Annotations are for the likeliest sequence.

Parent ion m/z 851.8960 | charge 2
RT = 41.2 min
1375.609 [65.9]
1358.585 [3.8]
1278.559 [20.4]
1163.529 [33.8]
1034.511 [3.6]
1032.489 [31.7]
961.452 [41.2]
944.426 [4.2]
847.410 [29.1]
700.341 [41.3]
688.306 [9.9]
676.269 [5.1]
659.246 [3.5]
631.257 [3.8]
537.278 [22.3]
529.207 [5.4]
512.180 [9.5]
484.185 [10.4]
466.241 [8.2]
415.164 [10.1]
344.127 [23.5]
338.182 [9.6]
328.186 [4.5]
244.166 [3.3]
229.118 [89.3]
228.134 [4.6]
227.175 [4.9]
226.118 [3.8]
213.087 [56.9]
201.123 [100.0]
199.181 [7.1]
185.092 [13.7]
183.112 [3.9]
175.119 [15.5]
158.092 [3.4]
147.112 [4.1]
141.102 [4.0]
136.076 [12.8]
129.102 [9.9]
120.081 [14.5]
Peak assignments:
120.081  immonium F
136.076  immonium Y
158.092  y1-NH3
175.119  y1
185.092  int PD-CO
201.123  a2
213.087  int PD
229.118  b2
328.186  b3
338.182  y2
344.127  int PDM
415.164  int PDMA
466.241  y3
529.207  int PDMAN
537.278  y4
688.306  y11++
700.341  y5
847.410  y6
944.426  y7-NH3
961.452  y7
1032.489  y8
1163.529  y9
1278.559  y10
1358.585  y11-NH3
1375.609  y11
Putative IDs:
1. DLVPDMANFYAQYR 0.99
Modifications: none | Chemical formula: C77H111N19O23S | Calculated mass: 1701.7821 Da | Bonds covered: 12 of 13

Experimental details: Sample source (organism): Echinococcus multilocularis. The digesting enzyme was trypsin. The experiment used HCD for fragmentation.